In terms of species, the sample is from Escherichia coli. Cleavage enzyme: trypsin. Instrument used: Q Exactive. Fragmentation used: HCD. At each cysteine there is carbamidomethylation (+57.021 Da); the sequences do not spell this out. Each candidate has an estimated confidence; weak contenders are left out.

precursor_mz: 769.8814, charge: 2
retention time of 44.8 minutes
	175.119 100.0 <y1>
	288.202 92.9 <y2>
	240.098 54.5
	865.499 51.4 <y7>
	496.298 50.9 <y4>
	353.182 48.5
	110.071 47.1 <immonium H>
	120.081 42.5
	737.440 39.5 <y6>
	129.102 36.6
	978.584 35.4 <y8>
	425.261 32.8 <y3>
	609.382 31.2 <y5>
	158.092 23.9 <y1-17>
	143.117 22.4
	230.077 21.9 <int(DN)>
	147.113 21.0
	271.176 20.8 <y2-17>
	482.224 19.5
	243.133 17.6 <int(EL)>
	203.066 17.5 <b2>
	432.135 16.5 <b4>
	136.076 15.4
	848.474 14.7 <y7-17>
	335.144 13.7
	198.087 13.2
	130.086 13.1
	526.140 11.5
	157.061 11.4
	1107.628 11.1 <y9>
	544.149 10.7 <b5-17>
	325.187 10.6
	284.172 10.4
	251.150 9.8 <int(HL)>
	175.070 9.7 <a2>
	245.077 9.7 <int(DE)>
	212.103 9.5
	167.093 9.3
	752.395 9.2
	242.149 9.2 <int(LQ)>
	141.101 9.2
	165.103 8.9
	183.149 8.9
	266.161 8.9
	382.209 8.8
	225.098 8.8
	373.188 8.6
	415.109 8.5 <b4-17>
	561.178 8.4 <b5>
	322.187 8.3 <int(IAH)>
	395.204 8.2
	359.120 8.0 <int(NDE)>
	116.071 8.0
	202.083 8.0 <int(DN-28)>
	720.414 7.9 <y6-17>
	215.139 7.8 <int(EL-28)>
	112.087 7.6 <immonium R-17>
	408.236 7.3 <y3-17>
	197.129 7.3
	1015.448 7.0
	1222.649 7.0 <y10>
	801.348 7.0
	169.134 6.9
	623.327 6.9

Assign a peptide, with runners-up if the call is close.
SDNDELQQIAHLR
Match probability: 99%
Could also be: none close

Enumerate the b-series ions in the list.
b2, b4 and b5.

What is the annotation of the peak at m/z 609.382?
m/z 609.382: y5, the last 5 residues (IAHLR), charge 1+.

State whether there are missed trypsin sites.
None.